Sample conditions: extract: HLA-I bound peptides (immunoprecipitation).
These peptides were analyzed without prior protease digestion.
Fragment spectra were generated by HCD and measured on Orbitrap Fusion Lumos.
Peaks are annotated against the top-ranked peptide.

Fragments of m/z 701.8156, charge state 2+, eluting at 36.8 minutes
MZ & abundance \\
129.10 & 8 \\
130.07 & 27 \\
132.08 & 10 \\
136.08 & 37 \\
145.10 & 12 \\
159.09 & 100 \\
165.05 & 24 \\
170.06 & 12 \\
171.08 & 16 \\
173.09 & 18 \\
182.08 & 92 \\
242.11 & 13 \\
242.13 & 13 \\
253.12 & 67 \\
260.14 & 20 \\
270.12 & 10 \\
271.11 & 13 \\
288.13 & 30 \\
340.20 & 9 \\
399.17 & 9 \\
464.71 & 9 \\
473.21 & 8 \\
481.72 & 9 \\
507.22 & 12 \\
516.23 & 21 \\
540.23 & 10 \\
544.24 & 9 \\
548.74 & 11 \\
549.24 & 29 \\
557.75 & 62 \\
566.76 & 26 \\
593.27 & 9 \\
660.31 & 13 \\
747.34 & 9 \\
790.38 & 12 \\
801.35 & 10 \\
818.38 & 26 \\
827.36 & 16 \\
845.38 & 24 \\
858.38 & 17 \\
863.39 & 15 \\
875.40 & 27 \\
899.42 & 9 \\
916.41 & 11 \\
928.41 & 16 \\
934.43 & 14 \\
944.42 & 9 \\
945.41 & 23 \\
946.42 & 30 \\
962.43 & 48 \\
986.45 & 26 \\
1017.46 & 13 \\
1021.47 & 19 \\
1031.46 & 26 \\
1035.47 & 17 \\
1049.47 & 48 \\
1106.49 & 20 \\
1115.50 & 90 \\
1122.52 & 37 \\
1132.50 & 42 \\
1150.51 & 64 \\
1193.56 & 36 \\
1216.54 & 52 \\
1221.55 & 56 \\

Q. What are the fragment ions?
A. 182.08 (y(1) +Y), 253.12 (y(2) +A), 899.42 (y(9)), 986.45 (y(10) +S), 1115.50 (y(11) +E), 1216.54 (y(12) +T), 288.13 (b(2) +WT), 660.31 (b(5) +ESR), 747.34 (b(6) +S), 818.38 (b(7) +A), 875.40 (b(8) +G), 962.43 (b(9) +S), 481.72 (b(9)++), 1049.47 (b(10) +S), 1150.51 (b(11) +T), 1221.55 (b(12) +A), 270.12 (b(2)-H2O), 399.17 (b(3)-H2O), 801.35 (b(7)-NH3), 858.38 (b(8)-NH3), 944.42 (b(9)-H2O), 945.41 (b(9)-NH3), 473.21 (b(9)-NH3++), 1031.46 (b(10)-H2O), 516.23 (b(10)-H2O++), 1132.50 (b(11)-H2O), 566.76 (b(11)-H2O++), 260.14 (a(2)), 790.38 (a(7)), 1021.47 (a(10)), 1122.52 (a(11)), 1193.56 (a(12)), 145.10 (int(TA-CO)), 173.09 (int(TA)), 136.08 (Y immonium), 159.09 (W immonium)

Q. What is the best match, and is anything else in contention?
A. WTESRSAGSSTAY [high]

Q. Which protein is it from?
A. Arrestin domain-containing protein 2 (ARRDC2, Q8TBH0), residues 59 to 71.

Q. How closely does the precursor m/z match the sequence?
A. The error is +0.4 ppm relative to the theoretical m/z of 701.8153.

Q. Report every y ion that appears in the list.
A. y1, y2, y9, y10, y11 and y12.